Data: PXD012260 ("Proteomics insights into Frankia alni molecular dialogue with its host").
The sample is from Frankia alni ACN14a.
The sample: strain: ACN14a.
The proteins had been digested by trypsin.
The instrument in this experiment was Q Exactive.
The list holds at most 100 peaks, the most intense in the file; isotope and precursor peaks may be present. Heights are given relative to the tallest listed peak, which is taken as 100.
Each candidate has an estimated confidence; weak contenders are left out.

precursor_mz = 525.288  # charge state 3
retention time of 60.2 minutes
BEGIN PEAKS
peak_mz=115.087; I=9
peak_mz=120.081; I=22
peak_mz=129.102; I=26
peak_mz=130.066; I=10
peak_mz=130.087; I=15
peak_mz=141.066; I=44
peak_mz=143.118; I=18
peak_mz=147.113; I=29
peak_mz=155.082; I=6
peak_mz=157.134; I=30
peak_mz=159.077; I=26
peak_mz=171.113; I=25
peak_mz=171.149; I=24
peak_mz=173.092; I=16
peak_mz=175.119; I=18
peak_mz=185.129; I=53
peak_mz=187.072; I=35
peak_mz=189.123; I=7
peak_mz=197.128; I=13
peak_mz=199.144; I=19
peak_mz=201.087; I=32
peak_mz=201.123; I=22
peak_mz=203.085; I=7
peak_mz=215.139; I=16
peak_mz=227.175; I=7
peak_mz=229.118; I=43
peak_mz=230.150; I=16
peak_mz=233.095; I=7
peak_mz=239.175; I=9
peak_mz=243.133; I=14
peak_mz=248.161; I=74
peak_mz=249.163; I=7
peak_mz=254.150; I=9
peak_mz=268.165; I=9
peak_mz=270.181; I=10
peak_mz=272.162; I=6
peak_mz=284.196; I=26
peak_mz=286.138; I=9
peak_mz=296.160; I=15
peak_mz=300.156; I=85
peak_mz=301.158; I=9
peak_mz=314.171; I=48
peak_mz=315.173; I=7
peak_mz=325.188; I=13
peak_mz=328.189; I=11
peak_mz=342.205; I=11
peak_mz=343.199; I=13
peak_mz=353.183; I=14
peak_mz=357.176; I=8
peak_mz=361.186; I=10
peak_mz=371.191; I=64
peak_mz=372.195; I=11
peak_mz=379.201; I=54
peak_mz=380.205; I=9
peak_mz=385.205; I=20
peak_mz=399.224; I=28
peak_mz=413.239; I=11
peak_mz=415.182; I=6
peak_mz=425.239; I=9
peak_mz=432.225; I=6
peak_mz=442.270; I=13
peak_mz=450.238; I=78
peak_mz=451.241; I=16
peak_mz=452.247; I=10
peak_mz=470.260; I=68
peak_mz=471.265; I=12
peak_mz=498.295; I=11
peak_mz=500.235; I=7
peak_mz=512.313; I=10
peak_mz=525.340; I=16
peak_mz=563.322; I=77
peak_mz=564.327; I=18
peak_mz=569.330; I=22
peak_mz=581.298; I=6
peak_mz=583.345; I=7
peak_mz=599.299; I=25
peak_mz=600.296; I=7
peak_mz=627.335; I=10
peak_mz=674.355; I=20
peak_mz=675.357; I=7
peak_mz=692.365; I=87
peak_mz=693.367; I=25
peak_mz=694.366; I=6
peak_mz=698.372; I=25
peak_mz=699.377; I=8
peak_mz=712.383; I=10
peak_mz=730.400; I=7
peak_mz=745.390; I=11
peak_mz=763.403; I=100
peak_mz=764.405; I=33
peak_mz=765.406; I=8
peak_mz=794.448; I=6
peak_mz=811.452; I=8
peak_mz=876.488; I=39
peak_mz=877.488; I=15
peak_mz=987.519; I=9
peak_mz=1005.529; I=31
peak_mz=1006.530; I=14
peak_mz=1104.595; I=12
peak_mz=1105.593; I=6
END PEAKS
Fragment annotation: 147.113 (y1), 248.161 (y2), 379.201 (y3), 450.238 (y4), 563.322 (y5), 692.365 (y6), 763.403 (y7), 876.488 (y8), 1005.529 (y9), 1104.595 (y10), 187.072 (b2), 300.156 (b3), 371.191 (b4), 470.260 (b5), 569.330 (b6), 698.372 (b7), 811.452 (b8), 129.102 (y1-H2O), 130.087 (y1-NH3), 230.150 (y2-H2O), 361.186 (y3-H2O), 432.225 (y4-H2O), 674.355 (y6-H2O), 745.390 (y7-H2O), 987.519 (y9-H2O), 353.183 (b4-H2O), 159.077 (a2), 272.162 (a3), 343.199 (a4), 442.270 (a5), 143.118 (int. AV-CO), 157.134 (int. LA-CO), 171.113 (int. AV), 171.149 (int. VV-CO), 173.092 (int. AE-CO), 185.129 (int. LA), 199.144 (int. VV), 201.087 (int. AE), 201.123 (int. DL-CO), 203.085 (int. AM), 215.139 (int. EL-CO), 229.118 (int. DL), 233.095 (int. MT), 243.133 (int. EL), 270.181 (int. AVV), 284.196 (int. LAV), 296.160 (int. ELA-H2O), 314.171 (int. ELA), 328.189 (int. VVE), 342.205 (int. VEL), 399.224 (int. DLAV), 413.239 (int. VELA), 249.163 (y2 isotope), 301.158 (b3 isotope), 315.173 (int. ELA isotope), 372.195 (b4 isotope), 380.205 (y3 isotope), 451.241 (y4 isotope), 452.247 (y4 2nd isotope), 471.265 (b5 isotope), 564.327 (y5 isotope), 675.357 (y6-H2O isotope), 693.367 (y6 isotope), 694.366 (y6 2nd isotope), 699.377 (b7 isotope), 764.405 (y7 isotope), 765.406 (y7 2nd isotope), 877.488 (y8 isotope), 1006.530 (y9 isotope), 1105.593 (y10 isotope)
Leading candidate: ADLAVVELAELAMTK
How sure: 0.99
Runners-up: none in contention
Modifications: none | Protein: Uncharacterized protein (FRAAL1240, Q0RRB9) | Protein positions: 124-138